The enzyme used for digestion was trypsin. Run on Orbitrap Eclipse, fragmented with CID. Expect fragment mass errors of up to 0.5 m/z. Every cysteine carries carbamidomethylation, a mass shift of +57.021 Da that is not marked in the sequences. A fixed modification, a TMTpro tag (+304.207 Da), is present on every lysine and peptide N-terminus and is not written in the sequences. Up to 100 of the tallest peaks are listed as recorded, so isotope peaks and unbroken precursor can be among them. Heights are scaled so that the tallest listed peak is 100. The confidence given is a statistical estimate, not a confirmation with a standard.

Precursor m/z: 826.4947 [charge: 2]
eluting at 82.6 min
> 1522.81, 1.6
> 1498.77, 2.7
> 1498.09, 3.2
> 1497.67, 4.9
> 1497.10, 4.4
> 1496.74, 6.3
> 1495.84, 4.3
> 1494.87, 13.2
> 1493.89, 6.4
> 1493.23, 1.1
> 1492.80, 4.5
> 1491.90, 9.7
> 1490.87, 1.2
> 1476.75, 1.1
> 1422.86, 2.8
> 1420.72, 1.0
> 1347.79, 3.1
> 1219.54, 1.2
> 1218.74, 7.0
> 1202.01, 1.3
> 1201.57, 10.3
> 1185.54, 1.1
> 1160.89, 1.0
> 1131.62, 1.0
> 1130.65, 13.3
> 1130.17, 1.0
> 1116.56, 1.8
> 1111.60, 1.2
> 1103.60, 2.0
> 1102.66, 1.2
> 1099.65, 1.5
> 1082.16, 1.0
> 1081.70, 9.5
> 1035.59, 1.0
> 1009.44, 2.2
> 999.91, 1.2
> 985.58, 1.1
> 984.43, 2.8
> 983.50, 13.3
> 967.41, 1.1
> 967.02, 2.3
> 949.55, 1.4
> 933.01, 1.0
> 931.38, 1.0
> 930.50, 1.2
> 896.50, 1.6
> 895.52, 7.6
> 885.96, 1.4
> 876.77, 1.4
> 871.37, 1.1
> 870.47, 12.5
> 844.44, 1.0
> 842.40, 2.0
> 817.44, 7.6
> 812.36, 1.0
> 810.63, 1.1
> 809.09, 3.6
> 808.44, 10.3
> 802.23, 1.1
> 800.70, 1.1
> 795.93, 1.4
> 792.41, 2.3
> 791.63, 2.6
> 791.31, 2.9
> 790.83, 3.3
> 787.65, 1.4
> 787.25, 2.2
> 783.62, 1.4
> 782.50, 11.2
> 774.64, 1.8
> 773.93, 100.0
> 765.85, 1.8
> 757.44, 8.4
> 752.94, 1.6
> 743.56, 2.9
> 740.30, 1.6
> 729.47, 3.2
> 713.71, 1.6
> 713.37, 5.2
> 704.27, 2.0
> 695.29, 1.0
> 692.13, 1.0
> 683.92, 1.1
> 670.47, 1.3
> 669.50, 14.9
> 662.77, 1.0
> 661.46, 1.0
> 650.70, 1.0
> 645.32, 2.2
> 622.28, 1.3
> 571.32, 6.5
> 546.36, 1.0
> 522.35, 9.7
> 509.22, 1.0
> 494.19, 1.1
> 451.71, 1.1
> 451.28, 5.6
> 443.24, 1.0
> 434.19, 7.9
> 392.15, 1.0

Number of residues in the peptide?
8 amino acid residues.

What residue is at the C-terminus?
Lysine (K).

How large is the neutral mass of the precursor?
1650.975 Da, found by subtracting 1.00728 from the m/z and multiplying the difference by 2.

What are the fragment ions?
ion	m/z
y1 +K	451.28
y2 +A	522.35
y3 +F	669.50
y4 +L	782.50
y5 +L	895.52
y6 +W	1081.70
y7 +H	1218.74
b2 +EH	571.32
b3 +W	757.44
b4 +L	870.47
b5 +L	983.50
b6 +F	1130.65
b7 +A	1201.57
a3	729.47
a4	842.40
prec-18(2+)	817.44
y3 13C	670.47
y4 13C	783.62
b4 13C	871.37
y5 13C	896.50
b5 13C	984.43
b6 13C	1131.62

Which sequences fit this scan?
EHWLLFAK [99%]

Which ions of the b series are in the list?
b2, b3, b4, b5, b6 and b7.